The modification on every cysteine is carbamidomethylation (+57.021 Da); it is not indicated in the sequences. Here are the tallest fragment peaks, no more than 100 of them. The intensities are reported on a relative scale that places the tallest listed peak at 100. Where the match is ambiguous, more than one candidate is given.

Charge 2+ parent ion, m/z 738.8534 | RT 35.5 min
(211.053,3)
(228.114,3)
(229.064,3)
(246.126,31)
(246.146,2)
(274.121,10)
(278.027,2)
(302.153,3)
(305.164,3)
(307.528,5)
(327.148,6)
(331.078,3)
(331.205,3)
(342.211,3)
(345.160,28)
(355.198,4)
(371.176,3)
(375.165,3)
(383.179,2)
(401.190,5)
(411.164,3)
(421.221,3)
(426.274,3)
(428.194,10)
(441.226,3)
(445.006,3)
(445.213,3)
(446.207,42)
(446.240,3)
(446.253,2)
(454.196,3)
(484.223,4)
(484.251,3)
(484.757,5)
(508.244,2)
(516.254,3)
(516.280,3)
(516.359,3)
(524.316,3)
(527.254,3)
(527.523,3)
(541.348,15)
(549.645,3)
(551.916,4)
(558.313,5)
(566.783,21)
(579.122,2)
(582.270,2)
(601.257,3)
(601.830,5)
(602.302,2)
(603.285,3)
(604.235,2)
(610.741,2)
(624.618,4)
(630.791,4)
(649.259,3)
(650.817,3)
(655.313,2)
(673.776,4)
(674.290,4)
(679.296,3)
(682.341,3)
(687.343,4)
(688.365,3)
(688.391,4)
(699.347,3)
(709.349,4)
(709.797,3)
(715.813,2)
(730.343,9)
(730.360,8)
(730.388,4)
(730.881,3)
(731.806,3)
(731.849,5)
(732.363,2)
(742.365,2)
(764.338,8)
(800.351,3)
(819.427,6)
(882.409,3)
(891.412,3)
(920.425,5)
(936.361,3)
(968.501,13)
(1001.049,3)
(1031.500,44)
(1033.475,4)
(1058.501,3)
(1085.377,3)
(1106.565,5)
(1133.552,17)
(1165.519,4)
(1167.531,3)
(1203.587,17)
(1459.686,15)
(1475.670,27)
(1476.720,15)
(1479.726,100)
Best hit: CIATPDMM(+15.99)PLVGR [0.90]; CIATPDM(+15.99)MPLVGR [0.05]
Localization is not certain.
Modifications: oxidation on M8
Calculated monoisotopic mass: 1475.6935 Da
Mass error: -0.8 ppm
Explained intensity: 37%
Bonds covered: 7 of 12
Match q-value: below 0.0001
Protein: Large ribosomal subunit protein uL1 (rplA, Q57CP5)
Residues: 114-126
Explained peaks (best match):
246.126 → a2
274.121 → b2
327.148 → b3-H2O
331.205 → y3
345.160 → b3
428.194 → b4-H2O
446.207 → b4
516.254 → y9++
524.316 → y5-NH3
541.348 → y5
566.783 → y10++
602.302 → y11++
688.391 → y6
730.343 → prec-NH3++
819.427 → y7
936.361 → b8
1031.500 → y9
1203.587 → y11

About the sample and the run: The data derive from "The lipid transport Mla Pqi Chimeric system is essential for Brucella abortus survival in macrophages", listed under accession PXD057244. The analysed material came from Brucella abortus. The study characterises Mpc, a lipid transport complex with homology to the Mla and Pqi systems, in Brucella abortus, looking at its roles in envelope stress tolerance, macrophage survival and outer membrane vesicle lipid composition. This proteomics dataset is a Strep-tag pull-down of MpcA from a strain carrying chromosomal MpcA-StrepTag, used to identify its interaction partners. Sample conditions: material: cell lysate; extract: Strep-tag affinity pull-down of MpcA (MagStrep XT beads). The proteins had been digested by trypsin. The experiment used timsTOF Pro as its mass spectrometer.